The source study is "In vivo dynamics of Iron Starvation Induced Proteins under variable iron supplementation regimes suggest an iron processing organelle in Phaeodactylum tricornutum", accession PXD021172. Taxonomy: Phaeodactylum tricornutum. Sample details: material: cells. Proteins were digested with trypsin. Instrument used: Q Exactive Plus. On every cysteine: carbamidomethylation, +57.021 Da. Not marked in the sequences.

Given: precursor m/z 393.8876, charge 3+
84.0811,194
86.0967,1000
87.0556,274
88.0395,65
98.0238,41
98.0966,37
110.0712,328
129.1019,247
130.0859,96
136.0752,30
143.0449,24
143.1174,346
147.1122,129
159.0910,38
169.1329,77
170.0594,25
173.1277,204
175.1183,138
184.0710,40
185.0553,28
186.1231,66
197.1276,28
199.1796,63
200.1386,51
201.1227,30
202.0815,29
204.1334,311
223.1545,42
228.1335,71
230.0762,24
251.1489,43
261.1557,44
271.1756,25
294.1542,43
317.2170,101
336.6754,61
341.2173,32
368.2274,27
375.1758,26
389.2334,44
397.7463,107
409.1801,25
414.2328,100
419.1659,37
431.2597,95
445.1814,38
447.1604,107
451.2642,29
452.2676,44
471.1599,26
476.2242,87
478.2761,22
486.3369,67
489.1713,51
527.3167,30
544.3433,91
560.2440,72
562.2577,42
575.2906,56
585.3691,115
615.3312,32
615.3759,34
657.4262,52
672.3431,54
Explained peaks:
- 147.1122: y1
- 204.1334: y2
- 317.2170: y3
- 431.2597: y4
- 544.3433: y5
- 657.4262: y6
- 397.7463: y7²⁺
- 230.0762: b2
- 129.1019: y1-H2O
- 130.0859: y1-NH3
- 186.1231: y2-H2O
- 414.2328: y4-NH3
- 527.3167: y5-NH3
- 389.2334: y7-NH3²⁺
- 87.0556: a1
- 202.0815: a2
- 200.1386: int(LN-CO)
- 223.1545: int(HI-CO)
- 228.1335: int(LN)
- 251.1489: int(HI)
- 294.1542: int(GVH)
- 341.2173: int(ILN)
- 409.1801: int(DGVH)
- 478.2761: int(HILN)
- 84.0811: Imm-K-NH3
- 86.0967: Imm-L/I
- 88.0395: Imm-D
- 110.0712: Imm-H
Candidate sequences:
1. NDGVHILNIGK	secure, 99%
Calculated monoisotopic mass: 1178.6408 Da
Intensity explained: 63%
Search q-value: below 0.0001